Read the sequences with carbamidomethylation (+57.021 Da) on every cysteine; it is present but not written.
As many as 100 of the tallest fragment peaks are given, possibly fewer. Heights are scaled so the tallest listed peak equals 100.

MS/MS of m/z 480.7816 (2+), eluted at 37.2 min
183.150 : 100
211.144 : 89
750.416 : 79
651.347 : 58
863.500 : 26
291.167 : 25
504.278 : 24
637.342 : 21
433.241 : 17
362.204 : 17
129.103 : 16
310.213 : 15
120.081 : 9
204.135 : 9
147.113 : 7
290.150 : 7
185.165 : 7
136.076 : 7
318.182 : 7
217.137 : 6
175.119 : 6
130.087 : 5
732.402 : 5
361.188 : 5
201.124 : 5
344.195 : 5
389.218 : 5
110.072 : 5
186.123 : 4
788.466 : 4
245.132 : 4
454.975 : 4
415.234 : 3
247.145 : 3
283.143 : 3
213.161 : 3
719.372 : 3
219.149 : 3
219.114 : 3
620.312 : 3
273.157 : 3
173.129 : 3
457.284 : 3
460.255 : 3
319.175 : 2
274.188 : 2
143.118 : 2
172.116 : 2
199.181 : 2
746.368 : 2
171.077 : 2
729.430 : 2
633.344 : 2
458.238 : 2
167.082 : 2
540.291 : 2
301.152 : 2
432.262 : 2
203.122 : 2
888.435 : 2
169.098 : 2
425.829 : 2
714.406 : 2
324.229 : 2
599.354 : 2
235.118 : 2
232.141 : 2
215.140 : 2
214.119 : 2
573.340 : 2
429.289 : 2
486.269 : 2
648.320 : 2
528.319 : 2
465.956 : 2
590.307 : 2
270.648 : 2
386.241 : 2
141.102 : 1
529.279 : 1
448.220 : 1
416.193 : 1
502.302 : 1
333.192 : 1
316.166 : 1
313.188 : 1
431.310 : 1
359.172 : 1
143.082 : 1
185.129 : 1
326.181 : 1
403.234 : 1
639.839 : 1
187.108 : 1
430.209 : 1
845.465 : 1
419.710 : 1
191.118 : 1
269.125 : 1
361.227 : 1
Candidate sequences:
#1 PLVFAAASGK (0.99)
Calculated mass: 959.5440 Da | Error: +4.8 ppm | Share of listed intensity explained: 79% | Organism: Homo sapiens
Fragment annotation: imm(F) = 120.08 | y1-18 = 129.10 | y1-17 = 130.09 | internal AA = 143.08 | y1 = 147.11 | a2 = 183.15 | internal LV-28 = 185.17 | y2-18 = 186.12 | y2-17 = 187.11 | internal FA-28 = 191.12 | y2 = 204.14 | b2 = 211.14 | internal LV = 213.16 | internal AAA = 214.12 | internal FA = 219.11 | internal VF-28 = 219.15 | internal VF = 247.15 | y3-18 = 273.16 | internal FAA = 290.15 | y3 = 291.17 | internal AAAS = 301.15 | b3 = 310.21 | internal VFA = 318.18 | y7^2 = 326.18 | y4-18 = 344.20 | internal FAAA = 361.19 | y4 = 362.20 | internal VFAA = 389.22 | y5-18 = 415.23 | a4 = 429.29 | y5 = 433.24 | b4 = 457.28 | y6-18 = 486.27 | y6 = 504.28 | b5 = 528.32 | b6 = 599.35 | y7 = 651.35 | y8-18 = 732.40 | y8 = 750.42 | y9 = 863.50

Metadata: The sample was prepared from Homo sapiens. Digestion enzyme: trypsin. Fragmented by HCD.